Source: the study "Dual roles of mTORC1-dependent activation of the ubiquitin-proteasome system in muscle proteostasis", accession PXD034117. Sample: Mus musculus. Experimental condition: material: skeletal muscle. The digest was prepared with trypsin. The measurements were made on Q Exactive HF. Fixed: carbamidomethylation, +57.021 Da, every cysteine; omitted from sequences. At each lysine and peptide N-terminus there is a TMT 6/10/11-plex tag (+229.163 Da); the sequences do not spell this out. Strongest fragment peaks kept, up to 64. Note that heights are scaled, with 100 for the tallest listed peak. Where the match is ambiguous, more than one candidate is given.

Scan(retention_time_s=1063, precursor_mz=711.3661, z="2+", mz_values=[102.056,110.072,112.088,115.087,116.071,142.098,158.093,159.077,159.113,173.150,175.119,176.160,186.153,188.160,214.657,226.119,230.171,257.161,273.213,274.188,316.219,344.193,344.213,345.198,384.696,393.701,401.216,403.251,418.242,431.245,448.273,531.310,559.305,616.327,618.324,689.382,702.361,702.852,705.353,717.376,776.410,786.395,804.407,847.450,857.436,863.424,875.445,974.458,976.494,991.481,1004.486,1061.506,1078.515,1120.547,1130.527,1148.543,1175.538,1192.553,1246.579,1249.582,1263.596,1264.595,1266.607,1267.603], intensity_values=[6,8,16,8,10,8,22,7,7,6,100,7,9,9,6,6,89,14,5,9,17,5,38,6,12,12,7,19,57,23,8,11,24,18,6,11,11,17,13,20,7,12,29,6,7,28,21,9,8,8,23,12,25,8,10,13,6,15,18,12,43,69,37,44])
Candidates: {"NSQGTSAEGSVR": "almost certain, 99%"}
Calculated monoisotopic mass: 1420.7109 Da
Precursor mass error: +4.7 ppm
Explained intensity: 68%
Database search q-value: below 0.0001
Source protein: Golgin subfamily A member 3 (Golga3, P55937)
Location: 106-117
Protein's organism: Mus musculus
Residues whose order the peaks leave open: none
Annotated peaks:
m/z 102.056: immonium E
m/z 112.088: immonium R-NH3
m/z 158.093: y1-NH3
m/z 159.077: GT internal
m/z 175.119: y1
m/z 230.171: whole tag
m/z 257.161: y2-NH3
m/z 274.188: y2
m/z 316.219: a1
m/z 344.193: y3-NH3
m/z 344.213: b1
m/z 401.216: y4-NH3
m/z 403.251: a2
m/z 418.242: y4
m/z 431.245: b2
m/z 531.310: a3
m/z 559.305: b3
m/z 616.327: b4
m/z 618.324: y6
m/z 689.382: a5
m/z 702.361: p-H2O++
m/z 702.852: p-NH3++
m/z 705.353: y7
m/z 717.376: b5
m/z 776.410: a6
m/z 786.395: b6-H2O
m/z 804.407: b6
m/z 847.450: a7
m/z 857.436: b7-H2O
m/z 863.424: y9
m/z 875.445: b7
m/z 974.458: y10-NH3
m/z 976.494: a8
m/z 991.481: y10
m/z 1004.486: b8
m/z 1061.506: b9
m/z 1078.515: y11
m/z 1120.547: a10
m/z 1130.527: b10-H2O
m/z 1148.543: b10